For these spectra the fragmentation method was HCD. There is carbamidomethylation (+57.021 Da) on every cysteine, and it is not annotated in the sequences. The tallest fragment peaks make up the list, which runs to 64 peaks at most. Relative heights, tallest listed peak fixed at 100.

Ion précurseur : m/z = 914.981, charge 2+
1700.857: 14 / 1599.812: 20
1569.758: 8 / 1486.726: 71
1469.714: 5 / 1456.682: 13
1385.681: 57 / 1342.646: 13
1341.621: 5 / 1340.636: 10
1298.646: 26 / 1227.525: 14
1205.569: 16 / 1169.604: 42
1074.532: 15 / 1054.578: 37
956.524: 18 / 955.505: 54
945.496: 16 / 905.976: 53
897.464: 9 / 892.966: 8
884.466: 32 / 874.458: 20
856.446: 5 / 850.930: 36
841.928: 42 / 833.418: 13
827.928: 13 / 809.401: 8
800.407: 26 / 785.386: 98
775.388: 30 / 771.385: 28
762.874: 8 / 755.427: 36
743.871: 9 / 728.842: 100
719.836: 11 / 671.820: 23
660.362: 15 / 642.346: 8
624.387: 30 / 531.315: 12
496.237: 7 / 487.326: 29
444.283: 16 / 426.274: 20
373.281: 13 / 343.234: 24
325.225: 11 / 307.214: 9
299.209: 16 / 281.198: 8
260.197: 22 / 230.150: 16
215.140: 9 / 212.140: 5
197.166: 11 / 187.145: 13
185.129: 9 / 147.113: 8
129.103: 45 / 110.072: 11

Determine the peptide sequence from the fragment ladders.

Neutral mass 1827.947 Da (precursor m/z 914.981, 2+).

y series, C-terminal residue first, counted from water plus a proton (19.018):
y1 147.113: +128.095 = K
y2 260.197: +113.084 = L/I
y3 373.281: +113.084 = L/I
y4 487.326: +114.045 = N
y5 624.387: +137.061 = H
y6 755.427: +131.040 = M
y7 884.466: +129.039 = E
y8 955.505: +71.039 = A
y9 1054.578: +99.073 = V
y10 1169.604: +115.026 = D
y11 1298.646: +129.042 = E
y12 1385.681: +87.035 = S
y13 1486.726: +101.045 = T
y14 1599.812: +113.086 = L/I
y15 1700.857: +101.045 = T
From the last y ion to the whole peptide (MH+): 128.10 = K

The b ions, taken from the N-terminus, build up from a proton (1.007):
b2 230.150: +229.143 = tentatively K + T, order unknown
b3 343.234: +113.084 = L/I
b4 444.283: +101.049 = T
b5 531.315: +87.032 = S
b6 660.362: +129.047 = E
b7 775.388: +115.026 = D
b8 874.458: +99.070 = V
b9 945.496: +71.038 = A
b10 1074.532: +129.036 = E
b11 1205.569: +131.037 = M
b12 1342.646: +137.077 = H
b13 1456.682: +114.036 = N
b14 1569.758: +113.076 = L/I
How far from the last b ion to MH+ minus water? 241.19 = tentatively K + L/I, order unknown

The peptide that matches is KTITSEDVAEMHNILK, with a calculated mass of 1827.940 Da. Note that the steps do not separate L from I.

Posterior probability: 0.99
Explained peaks: 110.072: H immonium, 129.103: y1-H2O, 147.113: y1, 187.145: int. TI-CO, 212.140: b2-H2O, 215.140: int. TI, 230.150: b2, 260.197: y2, 325.225: b3-H2O, 343.234: b3, 373.281: y3, 426.274: b4-H2O, 444.283: b4, 487.326: y4, 496.237: int. MHNI, 531.315: b5, 624.387: y5, 642.346: b6-H2O, 660.362: b6, 671.820: b12++, 719.836: b13-H2O++, 728.842: b13++, 743.871: y13++, 755.427: y6, 775.388: b7, 785.386: b14++, 800.407: y14++, 833.418: b15-NH3++, 841.928: b15++, 850.930: y15++, 856.446: b8-H2O, 874.458: b8, 884.466: y7, 905.976: precursor-H2O++, 945.496: b9, 955.505: y8, 1054.578: y9, 1074.532: b10, 1169.604: y10, 1205.569: b11, 1298.646: y11, 1342.646: b12, 1385.681: y12, 1456.682: b13, 1469.714: y13-NH3, 1486.726: y13, 1569.758: b14, 1599.812: y14, 1700.857: y15